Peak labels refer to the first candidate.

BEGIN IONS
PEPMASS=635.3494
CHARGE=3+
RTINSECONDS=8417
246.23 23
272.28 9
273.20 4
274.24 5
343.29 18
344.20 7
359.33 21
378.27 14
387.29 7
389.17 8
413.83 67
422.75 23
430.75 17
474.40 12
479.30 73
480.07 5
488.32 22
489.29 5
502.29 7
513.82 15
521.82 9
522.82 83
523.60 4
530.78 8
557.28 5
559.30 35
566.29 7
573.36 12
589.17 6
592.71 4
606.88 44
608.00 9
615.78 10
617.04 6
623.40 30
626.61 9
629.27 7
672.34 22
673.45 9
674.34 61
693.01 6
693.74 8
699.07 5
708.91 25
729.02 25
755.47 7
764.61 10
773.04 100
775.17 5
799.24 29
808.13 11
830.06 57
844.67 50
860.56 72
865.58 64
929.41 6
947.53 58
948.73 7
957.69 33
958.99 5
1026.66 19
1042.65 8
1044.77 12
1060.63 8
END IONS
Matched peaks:
| m/z | ion |
|---|---|
| 246.23 | y(2) |
| 359.33 | y(3) or b(1) |
| 430.75 | y(7)++ |
| 474.40 | y(8)++ |
| 479.30 | b(7)++ |
| 488.32 | y(4) |
| 489.29 | y(4) isotope |
| 513.82 | b(8)-H2O++ |
| 521.82 | y(9)-H2O++ |
| 522.82 | b(8)++ |
| 530.78 | y(9)++ |
| 559.30 | y(5) |
| 566.29 | y(10)++ |
| 573.36 | b(3) |
| 606.88 | b(9)-H2O++ |
| 615.78 | b(9)++ |
| 617.04 | y(11)++ |
| 672.34 | b(4) |
| 674.34 | y(6) |
| 708.91 | b(11)++ |
| 755.47 | b(5)-H2O |
| 764.61 | b(12)-H2O++ or y(14)-H2O++ |
| 830.06 | b(13)++ |
| 844.67 | b(6) |
| 860.56 | y(7) |
| 865.58 | b(14)++ |
| 947.53 | y(8) |
| 957.69 | b(7) |
| 1026.66 | b(8)-H2O |
| 1042.65 | y(9)-H2O |
| 1044.77 | b(8) |
| 1060.63 | y(9) |
Candidates:
#1 (tmt)-ETLVTALSWDAELAR (prob. 0.99)
Modifications: a TMT 6/10/11-plex tag on the N-terminus | Chemical formula: C82[13C]4H139N20[15N]O27 | Error: +0.5 ppm | Explained intensity: 66% | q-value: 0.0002 | Source protein: 26S proteasome non-ATPase regulatory subunit 3 (PAPYR_5327, A0ABQ8UKQ9) | Location: 68-82 | Precursor neutral mass: 1903.026 Da

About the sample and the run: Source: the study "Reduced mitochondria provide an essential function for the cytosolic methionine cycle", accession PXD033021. The sample material stems from Paratrimastix pyriformis. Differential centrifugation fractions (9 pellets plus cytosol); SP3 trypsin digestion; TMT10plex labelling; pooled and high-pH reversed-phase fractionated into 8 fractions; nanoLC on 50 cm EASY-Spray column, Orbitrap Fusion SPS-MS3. Sample details: material: cells; tmt channels: differential centrifugation subcellular fractions (LOPIT). Proteolytic enzyme: trypsin. These are CID spectra acquired on Orbitrap Fusion. Low-resolution MS/MS; allow 0.5 m/z on fragment masses.